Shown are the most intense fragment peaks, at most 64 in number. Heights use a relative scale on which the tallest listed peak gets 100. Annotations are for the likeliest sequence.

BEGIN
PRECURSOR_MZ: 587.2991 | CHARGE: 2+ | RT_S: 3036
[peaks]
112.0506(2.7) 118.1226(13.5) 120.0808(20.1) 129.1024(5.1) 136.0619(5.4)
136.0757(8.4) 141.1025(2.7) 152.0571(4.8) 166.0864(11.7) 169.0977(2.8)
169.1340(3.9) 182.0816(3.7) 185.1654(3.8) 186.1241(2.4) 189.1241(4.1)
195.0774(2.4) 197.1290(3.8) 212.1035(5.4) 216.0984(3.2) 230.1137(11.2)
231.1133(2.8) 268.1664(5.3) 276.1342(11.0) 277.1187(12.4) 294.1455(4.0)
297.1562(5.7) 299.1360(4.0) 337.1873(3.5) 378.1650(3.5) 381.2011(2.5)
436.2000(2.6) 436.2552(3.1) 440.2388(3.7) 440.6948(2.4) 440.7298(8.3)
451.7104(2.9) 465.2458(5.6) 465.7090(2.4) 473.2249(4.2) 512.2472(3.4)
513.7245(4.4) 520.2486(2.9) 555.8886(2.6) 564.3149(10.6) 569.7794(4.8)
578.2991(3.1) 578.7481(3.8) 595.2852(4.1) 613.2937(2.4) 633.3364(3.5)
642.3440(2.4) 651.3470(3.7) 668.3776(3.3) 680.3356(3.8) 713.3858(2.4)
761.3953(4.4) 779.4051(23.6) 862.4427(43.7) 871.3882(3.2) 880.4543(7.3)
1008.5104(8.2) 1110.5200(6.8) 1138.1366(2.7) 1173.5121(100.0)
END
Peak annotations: 862.44 [b9-H2O], 779.41 [b8], 120.08 [F immonium], 277.12 [y2-NH3], 166.09 [y1], 276.13 [y2-H2O], 564.31 [b6], 1008.51 [b10], 880.45 [b9], 297.16 [internal-PAQ], 465.25 [internal-PAPAQ], 268.17 [b3], 761.40 [b8-H2O], 294.15 [y2], 169.13 [a2], 197.13 [b2], 651.35 [b7], 633.34 [b7-H2O], 337.19 [internal-PAPA], 378.17 [y3-NH3], 512.25 [internal-PAQSQ], 436.26 [b5], 578.30 [prec-H2O²⁺], 613.29 [internal-PAQSQT]
Candidate peptides:
  VPAPAQSQTQF (firm, 98%)
Calculated monoisotopic mass: 1172.5826 Da | Mass error: +0.9 ppm | Share of listed intensity explained: 44% | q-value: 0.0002 | Protein match: Zyxin (ZYX, Q15942) | Protein positions: 212-222 | Precursor neutral mass: 1172.584 Da | Order taken from the database: V1-P2, P4-A5

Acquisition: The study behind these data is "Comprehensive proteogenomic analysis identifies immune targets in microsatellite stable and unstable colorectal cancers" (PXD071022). The biological source of the sample is Homo sapiens. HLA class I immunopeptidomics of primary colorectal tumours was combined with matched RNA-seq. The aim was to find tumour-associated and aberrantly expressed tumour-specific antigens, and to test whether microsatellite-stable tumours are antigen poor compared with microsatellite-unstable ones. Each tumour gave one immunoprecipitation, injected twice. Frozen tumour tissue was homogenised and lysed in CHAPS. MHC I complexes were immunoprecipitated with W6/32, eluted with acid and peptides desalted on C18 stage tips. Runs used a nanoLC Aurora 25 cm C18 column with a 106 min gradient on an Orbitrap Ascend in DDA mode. Sample conditions: material: primary tumor tissue (sigmoid colon); clinical group: colon adenocarcinoma; extract: HLA class I peptides (W6/32 immunoprecipitation). Digestion enzyme: none used. Instrument = Orbitrap Ascend.